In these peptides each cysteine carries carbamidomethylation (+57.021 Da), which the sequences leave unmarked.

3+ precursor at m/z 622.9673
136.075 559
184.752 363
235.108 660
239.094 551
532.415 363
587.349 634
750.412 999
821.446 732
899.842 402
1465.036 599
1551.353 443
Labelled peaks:
587.349 y5
750.412 y6
821.446 y7
235.108 a2
136.075 imm. Y
Best hit: DFDGTPEGNLAYGEIIR
P(correct): 60%
Alternative assignments: -
Precursor neutral mass: 1865.880 Da

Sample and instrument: Species sampled: Flavobacterium johnsoniae. Experimental condition: strain: CJ1827 (streptomycin-resistant derivative of ATCC 17061); material: cell lysate; medium: Casitone Yeast Extract (CYE); extract: anti-GFP co-immunoprecipitation after DSSO cross-linking. Protein digestion was performed with trypsin. Note that the instrument was Q Exactive Plus. Note that fragments of known charge are reported as if singly charged.